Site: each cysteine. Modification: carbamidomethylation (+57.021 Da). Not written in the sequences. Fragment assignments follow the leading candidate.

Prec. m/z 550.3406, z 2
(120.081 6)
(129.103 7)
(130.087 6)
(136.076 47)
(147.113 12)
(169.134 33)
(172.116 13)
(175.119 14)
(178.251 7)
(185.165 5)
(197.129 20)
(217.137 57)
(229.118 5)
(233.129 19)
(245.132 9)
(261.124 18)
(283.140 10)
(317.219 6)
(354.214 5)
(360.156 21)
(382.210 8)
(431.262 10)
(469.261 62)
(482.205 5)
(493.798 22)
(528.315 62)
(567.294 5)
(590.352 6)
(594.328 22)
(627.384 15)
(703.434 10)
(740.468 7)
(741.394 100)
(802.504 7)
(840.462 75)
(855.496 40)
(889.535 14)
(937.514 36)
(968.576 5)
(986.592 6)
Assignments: y1 +K 147.113, y6 590.352, y7 +L 703.434, y8 +V 802.504, y9 +S 889.535, y10 +P 986.592, y10++ 493.798, y1-H2O 129.103, y1-NH3 130.087, y10-H2O 968.576
ID: IPSVLASVSVK (confidence 0.90)
Mods: none; Theoretical neutral mass: 1098.6649 Da; Precursor error: +1.6 ppm; Share of listed intensity explained: 12%; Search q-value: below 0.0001; Neutral mass: 1098.667 Da; Order not fixed by the main ion series: A6-V10
Another precursor seems to contribute: MIDLVPANVK [z=2] - b2 245.132, b3 360.156, y4 431.262, y5 528.315, y6 627.384, y7 740.468, y8 855.496

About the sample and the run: Species: Moorella thermoacetica ATCC 39073. The sample: strain: ATCC 39073. Proteins were proteolysed with trypsin. Instrument: Orbitrap Fusion Lumos, HCD.